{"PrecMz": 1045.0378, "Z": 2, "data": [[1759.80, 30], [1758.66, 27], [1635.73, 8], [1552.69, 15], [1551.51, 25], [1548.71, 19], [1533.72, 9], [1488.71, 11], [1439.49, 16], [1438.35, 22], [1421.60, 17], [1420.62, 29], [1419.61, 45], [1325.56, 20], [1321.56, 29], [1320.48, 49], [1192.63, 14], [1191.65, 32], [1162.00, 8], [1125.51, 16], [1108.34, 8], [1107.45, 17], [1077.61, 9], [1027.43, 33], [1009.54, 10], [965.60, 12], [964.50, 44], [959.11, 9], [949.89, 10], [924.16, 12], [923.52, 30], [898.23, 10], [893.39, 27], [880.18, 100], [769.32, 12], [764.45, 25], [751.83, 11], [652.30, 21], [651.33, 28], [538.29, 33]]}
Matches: {"TAASPLEVENLAEIIEDFK": "99%"}
Molecular formula: C93H149N21O33
Calculated monoisotopic mass: 2088.0627 Da
Precursor mass error: -0.8 ppm
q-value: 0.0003
Order taken from the database: T1-A2, P5-L6, E16-K19
Fragment assignments: 538.29 is y4, 651.33 is y5, 764.45 is y6, 893.39 is y7, 964.50 is y8, 1077.61 is y9, 1191.65 is y10, 1320.48 is y11, 1419.61 is y12, 1548.71 is y13, 1758.66 is y15, 880.18 is y15^2, 923.52 is y16^2, 959.11 is y17^2, 769.32 is b8, 898.23 is b9, 1125.51 is b11, 1325.56 is b13, 1107.45 is b11-18, 1533.72 is b15-18, 965.60 is y8 iso1, 1108.34 is b11-18 iso1, 1192.63 is y10 iso1, 1321.56 is y11 iso1, 1759.80 is y15 iso1

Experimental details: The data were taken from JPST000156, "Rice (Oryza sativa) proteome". Sample organism: Oryza sativa. Experimental condition: material: undifferentiated cultured cells; extract: tryptic digest. Protease for the digest: trypsin. Instrument: LTQ Orbitrap. Fragment tolerance: 0.5 m/z.